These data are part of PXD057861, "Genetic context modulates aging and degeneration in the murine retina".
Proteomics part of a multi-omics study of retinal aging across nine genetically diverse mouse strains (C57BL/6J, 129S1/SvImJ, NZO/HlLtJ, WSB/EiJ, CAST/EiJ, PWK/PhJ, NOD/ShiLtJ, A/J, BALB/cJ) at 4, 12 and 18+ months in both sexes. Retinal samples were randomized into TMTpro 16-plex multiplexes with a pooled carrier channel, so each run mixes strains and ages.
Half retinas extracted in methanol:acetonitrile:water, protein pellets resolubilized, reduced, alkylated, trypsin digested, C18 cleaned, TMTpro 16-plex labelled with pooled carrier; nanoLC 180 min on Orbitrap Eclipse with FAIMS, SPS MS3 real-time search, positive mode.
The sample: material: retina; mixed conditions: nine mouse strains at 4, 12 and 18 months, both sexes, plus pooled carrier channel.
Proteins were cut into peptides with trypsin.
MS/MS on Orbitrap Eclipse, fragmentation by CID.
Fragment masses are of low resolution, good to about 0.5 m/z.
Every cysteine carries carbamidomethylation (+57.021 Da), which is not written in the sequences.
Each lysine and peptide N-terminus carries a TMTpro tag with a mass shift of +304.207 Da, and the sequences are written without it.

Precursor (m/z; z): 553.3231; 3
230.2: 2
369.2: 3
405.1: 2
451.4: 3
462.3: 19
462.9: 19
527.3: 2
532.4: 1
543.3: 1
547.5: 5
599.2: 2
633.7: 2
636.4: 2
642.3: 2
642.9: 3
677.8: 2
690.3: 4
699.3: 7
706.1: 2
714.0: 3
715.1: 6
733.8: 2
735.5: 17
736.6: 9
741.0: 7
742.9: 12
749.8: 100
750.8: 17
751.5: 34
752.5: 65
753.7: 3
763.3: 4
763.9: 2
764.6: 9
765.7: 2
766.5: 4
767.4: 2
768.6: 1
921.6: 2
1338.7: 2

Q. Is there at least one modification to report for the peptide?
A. No, none.

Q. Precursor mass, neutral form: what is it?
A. Computed: 1656.947 Da. Method: (m/z − 1.00728) × 3.

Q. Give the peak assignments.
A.
- y4, 462.3
- y6 +WS, 735.5
- b1^2 +K, 369.2
- b5^2, 599.2
- b6^2 +S, 642.3
- b7^2 +L, 699.3
- b8^2 +S, 742.9
- parent-H2O^3, 547.5
- y6+i, 736.6

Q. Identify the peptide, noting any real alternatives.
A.
- KADWSSLSR (99%)

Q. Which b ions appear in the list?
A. b1, b5, b6, b7 and b8.

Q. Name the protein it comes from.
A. Cytochrome c oxidase subunit 4 isoform 1, mitochondrial (Cox4i1, P19783), residues 67 to 75; number of other genes with the same peptide: 1.